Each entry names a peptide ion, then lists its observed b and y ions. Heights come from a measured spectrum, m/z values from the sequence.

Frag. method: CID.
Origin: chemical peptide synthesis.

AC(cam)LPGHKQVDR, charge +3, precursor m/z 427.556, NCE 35
175.119, 30 [y1]
232.075, 200 [b2]
323.188, 20 [y5^2+]
345.159, 70 [b3]
389.214, 10 [y3]
391.717, 20 [y6^2+]
420.228, 40 [y7^2+]
468.754, 510 [y8^2+]
517.273, 40 [y4]
525.296, 1000 [y9^2+]
553.774, 20 [b10^2+]
605.311, 80 [y10^2+]

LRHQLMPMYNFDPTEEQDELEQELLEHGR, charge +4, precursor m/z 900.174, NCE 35
324.701, 20 [b5^2+]
369.199, 20 [y3]
390.221, 40 [b6^2+]
390.869, 10 [b9^3+]
438.747, 30 [b7^2+]
489.907, 20 [y12^3+]
498.242, 30 [y4]
504.268, 60 [b8^2+]
535.310, 20 [b4]
585.799, 120 [b9^2+]
611.326, 30 [y5]
612.323, 20 [y10^2+]
625.296, 10 [b15^3+]
642.821, 190 [b10^2+]
648.394, 80 [b5]
668.310, 10 [b16^3+]
676.844, 10 [y11^2+]
684.655, 160 [y17^3+]
716.355, 210 [b11^2+]
722.998, 30 [y18^3+]
724.410, 30 [y6]
734.357, 20 [y12^2+]
772.021, 20 [y19^3+]
773.868, 520 [b12^2+]
779.435, 430 [b6]
798.387, 20 [y13^2+]
810.035, 20 [y20^3+]
822.395, 20 [b13^2+]
830.047, 10 [b20^3+]
853.453, 20 [y7]
862.908, 60 [y14^2+]
864.389, 110 [y21^3+]
872.919, 60 [b14^2+]
873.061, 40 [b21^3+]
876.487, 10 [b7]
927.429, 60 [y15^2+]
937.440, 20 [b15^2+]
940.420, 590 [y23^3+]
958.762, 20 [b23^3+]
977.953, 70 [y16^2+]
981.511, 20 [y8]
984.101, 100 [y24^3+]
996.457, 10 [b24^3+]
1001.961, 20 [b16^2+]
1007.528, 80 [b8]
1021.795, 20 [y25^3+]
1026.479, 1000 [y17^2+]
1034.151, 10 [b25^3+]
1064.481, 20 [y26^3+]
1065.990, 30 [b17^2+]
1077.165, 50 [b26^3+]
1083.993, 520 [y18^2+]
1110.554, 70 [y9]
1122.852, 10 [b27^3+]
1123.504, 30 [b18^2+]
1141.859, 20 [b28^3+]
1157.527, 250 [y19^2+]
1162.201, 20 [y28^3+]
1170.591, 40 [b9]
1188.025, 20 [b19^2+]
1214.549, 200 [y20^2+]
1244.567, 10 [b20^2+]
1284.634, 10 [b10]
1296.080, 120 [y21^2+]
1361.600, 30 [y22^2+]
1410.127, 90 [y23^2+]
1437.639, 20 [b23^2+]
1546.729, 30 [b12]

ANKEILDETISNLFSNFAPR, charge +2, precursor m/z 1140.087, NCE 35
343.209, 102 [y3]
443.225, 119 [b4]
490.277, 169 [y4]
556.309, 322 [b5]
576.793, 17 [y10^2+]
604.320, 220 [y5]
607.817, 34 [b11^2+]
633.336, 34 [y11^2+]
664.838, 68 [b12^2+]
669.393, 220 [b6]
683.859, 85 [y12^2+]
691.352, 644 [y6]
721.380, 34 [b13^2+]
748.381, 34 [y13^2+]
784.420, 407 [b7]
794.914, 68 [b14^2+]
805.894, 51 [y14^2+]
838.421, 763 [y7]
862.436, 119 [y15^2+]
895.452, 169 [b16^2+]
913.463, 254 [b8]
918.978, 68 [y16^2+]
951.505, 271 [y8]
968.986, 153 [b17^2+]
983.499, 68 [y17^2+]
1004.505, 119 [b18^2+]
1014.510, 203 [b9]
1047.547, 305 [y18^2+]
1053.031, 68 [b19^2+]
1065.548, 593 [y9]
1104.568, 203 [y19^2+]
1127.594, 322 [b10]
1152.580, 1000 [y10]
1214.626, 169 [b11]
1265.664, 322 [y11]
1328.669, 119 [b12]
1366.711, 288 [y12]
1441.753, 220 [b13]
1495.754, 424 [y13]
1588.822, 119 [b14]
1610.781, 288 [y14]
1675.854, 85 [b15]
1723.865, 186 [y15]
1789.897, 51 [b16]
1836.949, 85 [y16]
1936.965, 51 [b17]
1965.992, 34 [y17]

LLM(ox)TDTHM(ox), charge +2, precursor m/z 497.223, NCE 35
166.053, 30 [y1]
227.175, 280 [b2]
260.097, 60 [y4^2+]
303.112, 40 [y2]
374.211, 140 [b3]
384.139, 380 [y6^2+]
404.160, 260 [y3]
414.700, 20 [b7^2+]
440.681, 660 [y7^2+]
475.258, 90 [b4]
519.187, 100 [y4]
590.285, 160 [b5]
620.234, 440 [y5]
691.333, 10 [b6]
767.270, 1000 [y6]
828.392, 70 [b7]
880.354, 20 [y7]

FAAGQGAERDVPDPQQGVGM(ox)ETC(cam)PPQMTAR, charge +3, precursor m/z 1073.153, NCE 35
347.171, 20 [b4]
400.708, 40 [y7^2+]
475.230, 10 [b5]
478.244, 50 [y4]
600.294, 10 [b12^2+]
606.303, 20 [y5]
697.797, 60 [y12^2+]
703.356, 70 [y6]
706.334, 20 [b14^2+]
732.331, 10 [b8]
747.331, 50 [y13^2+]
770.363, 30 [b15^2+]
775.842, 90 [y14^2+]
800.408, 880 [y7]
834.392, 150 [b16^2+]
839.871, 80 [y15^2+]
862.903, 40 [b17^2+]
888.432, 40 [b9]
903.900, 90 [y16^2+]
912.437, 400 [b18^2+]
940.948, 30 [b19^2+]
952.427, 1000 [y17^2+]
960.439, 160 [y8]
1003.459, 130 [b10]
1009.940, 60 [y18^2+]
1014.466, 80 [b20^2+]
1058.466, 950 [y19^2+]
1061.487, 140 [y9]
1102.528, 900 [b11]
1108.001, 110 [y20^2+]
1129.511, 50 [b22^2+]
1165.514, 40 [y21^2+]
1190.529, 100 [y10]
1199.580, 10 [b12]
1209.526, 640 [b23^2+]
1243.565, 50 [y22^2+]
1258.052, 70 [b24^2+]
1308.086, 40 [y23^2+]
1314.607, 500 [b13]
1337.565, 40 [y11]
1370.608, 50 [b26^2+]
1372.115, 130 [y25^2+]
1394.586, 280 [y12]
1411.660, 10 [b14]
1436.128, 150 [b27^2+]
1464.655, 20 [y27^2+]
1486.652, 30 [b28^2+]
1493.655, 20 [y13]
1522.171, 20 [b29^2+]
1535.692, 20 [y29^2+]
1539.719, 90 [b15]
1550.676, 90 [y14]
1667.777, 60 [b16]
1678.735, 20 [y15]
1724.799, 10 [b17]
1823.867, 30 [b18]

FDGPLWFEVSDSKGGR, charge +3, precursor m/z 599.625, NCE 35
252.648, 20 [y5^2+]
263.103, 60 [b2]
289.162, 10 [y3]
310.162, 10 [y6^2+]
320.124, 20 [b3]
353.678, 20 [y7^2+]
403.212, 30 [y8^2+]
467.733, 50 [y9^2+]
504.289, 20 [y5]
530.261, 20 [b5]
541.267, 480 [y10^2+]
634.307, 230 [y11^2+]
706.348, 20 [y7]
716.340, 30 [b6]
739.375, 160 [y13^2+]
767.886, 1000 [y14^2+]
805.416, 10 [y8]
825.400, 240 [y15^2+]

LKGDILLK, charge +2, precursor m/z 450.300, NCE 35
147.113, 50 [y1]
242.186, 120 [b2]
260.197, 30 [y2]
373.281, 20 [y3]
393.758, 350 [y7^2+]
414.235, 50 [b4]
486.365, 80 [y4]
527.319, 10 [b5]
601.392, 40 [y5]
640.403, 40 [b6]
658.413, 1000 [y6]
753.487, 90 [b7]
786.508, 50 [y7]

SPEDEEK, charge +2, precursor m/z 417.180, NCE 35
147.113, 90 [y1]
185.092, 230 [b2]
260.616, 10 [y4^2+]
276.155, 150 [y2]
314.135, 80 [b3]
325.137, 50 [y5^2+]
373.664, 1000 [y6^2+]
405.198, 160 [y3]
429.162, 70 [b4]
520.225, 180 [y4]
558.204, 130 [b5]
649.268, 460 [y5]
687.247, 80 [b6]
746.320, 60 [y6]

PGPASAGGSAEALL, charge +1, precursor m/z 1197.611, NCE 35
410.203, 30 [b5]
481.241, 50 [b6]
538.262, 30 [b7]
595.283, 50 [b8]
682.315, 60 [b9]
717.378, 70 [y8]
753.353, 90 [b10]
788.415, 30 [y9]
875.447, 30 [y10]
882.395, 450 [b11]
953.432, 510 [b12]
1043.537, 290 [y12]
1066.516, 1000 [b13]
1100.558, 50 [y13]

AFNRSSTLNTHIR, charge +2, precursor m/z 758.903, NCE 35
288.203, 94 [y2]
425.262, 156 [y3]
427.746, 31 [y7^2+]
489.257, 250 [b4]
496.251, 31 [b9^2+]
514.778, 31 [y9^2+]
526.310, 219 [y4]
546.775, 62 [b10^2+]
576.289, 125 [b5]
592.828, 375 [y10^2+]
615.305, 469 [b11^2+]
640.353, 281 [y5]
649.850, 156 [y11^2+]
663.321, 156 [b6]
671.847, 375 [b12^2+]
723.384, 219 [y12^2+]
753.437, 156 [y6]
854.484, 188 [y7]
877.453, 125 [b8]
941.516, 438 [y8]
991.496, 281 [b9]
1028.548, 1000 [y9]
1092.543, 375 [b10]
1229.602, 188 [b11]
1298.692, 62 [y11]
1342.686, 438 [b12]

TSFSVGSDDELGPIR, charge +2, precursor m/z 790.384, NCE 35
288.203, 20 [y2]
385.256, 100 [y3]
423.187, 50 [b4]
442.277, 370 [y4]
457.733, 10 [y8^2+]
501.249, 20 [y9^2+]
522.256, 80 [b5]
529.759, 30 [y10^2+]
555.361, 100 [y5]
579.277, 30 [b6]
622.810, 40 [y12^2+]
666.309, 60 [b7]
684.404, 100 [y6]
696.344, 270 [y13^2+]
739.860, 20 [y14^2+]
781.336, 1000 [b8]
799.431, 60 [y7]
896.363, 20 [b9]
914.458, 100 [y8]
1001.490, 160 [y9]
1025.406, 60 [b10]
1058.511, 800 [y10]
1138.490, 120 [b11]
1157.580, 110 [y11]
1195.511, 30 [b12]
1244.612, 80 [y12]
1405.648, 60 [b14]